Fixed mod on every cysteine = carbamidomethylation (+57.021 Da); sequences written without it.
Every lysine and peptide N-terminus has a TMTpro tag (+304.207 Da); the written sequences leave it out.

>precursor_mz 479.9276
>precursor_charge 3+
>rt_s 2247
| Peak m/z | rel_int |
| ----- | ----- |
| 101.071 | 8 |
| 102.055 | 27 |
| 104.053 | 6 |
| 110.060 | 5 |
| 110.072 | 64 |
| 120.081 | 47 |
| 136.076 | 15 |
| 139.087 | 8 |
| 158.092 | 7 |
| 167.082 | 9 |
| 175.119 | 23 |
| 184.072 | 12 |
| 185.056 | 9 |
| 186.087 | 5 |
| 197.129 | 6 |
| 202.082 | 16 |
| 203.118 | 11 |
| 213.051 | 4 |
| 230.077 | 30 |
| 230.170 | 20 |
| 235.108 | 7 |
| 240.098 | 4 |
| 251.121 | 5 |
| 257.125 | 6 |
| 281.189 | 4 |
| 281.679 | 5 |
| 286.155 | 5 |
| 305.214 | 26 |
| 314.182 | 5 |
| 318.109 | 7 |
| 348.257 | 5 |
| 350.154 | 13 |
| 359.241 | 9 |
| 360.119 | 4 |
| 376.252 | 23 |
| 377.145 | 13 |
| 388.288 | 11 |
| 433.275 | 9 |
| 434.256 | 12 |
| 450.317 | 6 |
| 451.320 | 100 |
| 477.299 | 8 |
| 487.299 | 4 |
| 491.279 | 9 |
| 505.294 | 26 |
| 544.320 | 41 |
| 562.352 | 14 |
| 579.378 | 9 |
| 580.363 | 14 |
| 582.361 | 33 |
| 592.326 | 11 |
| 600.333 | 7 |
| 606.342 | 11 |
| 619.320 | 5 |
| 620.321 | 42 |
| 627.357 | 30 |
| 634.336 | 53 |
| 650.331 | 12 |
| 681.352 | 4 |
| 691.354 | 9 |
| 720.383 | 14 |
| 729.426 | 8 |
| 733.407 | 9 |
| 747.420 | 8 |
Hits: {"AEEIM[Oxidation]GQAIR": 0.99}
Modified residues: oxidation on M5
Chemical formula: C54[13C]7H105N15[15N]2O20S
Calculated monoisotopic mass: 1436.7618 Da
Precursor mass error: -0.6 ppm
Explained intensity: 33%
Bond coverage: 8 of 9
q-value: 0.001
From protein: Probable voltage-gated potassium channel subunit beta (KAB1, O23016)
Species: Arabidopsis thaliana
Residues the ladder does not order: A8-I9
Assigned peaks: [(175.119, "y1"), (359.241, "y3"), (487.299, "y4"), (544.320, "y5"), (691.354, "y6"), (376.252, "b1"), (505.294, "b2"), (634.336, "b3"), (747.420, "b4"), (158.092, "y1-NH3"), (627.357, "y6-CH4SO"), (348.257, "a1"), (477.299, "a2"), (606.342, "a3"), (257.125, "int. GQA"), (101.071, "Imm-Q"), (102.055, "Imm-E"), (104.053, "Imm-M"), (305.214, "cleaved tag")]

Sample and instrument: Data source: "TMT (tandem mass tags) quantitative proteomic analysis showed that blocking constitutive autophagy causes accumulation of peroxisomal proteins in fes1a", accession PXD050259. The analysed material came from Arabidopsis thaliana. Recorded for this sample: material: seedlings; medium: MS solid medium. Enzyme used for proteolysis: trypsin. Recorded with HCD fragmentation (instrument: Q Exactive HF).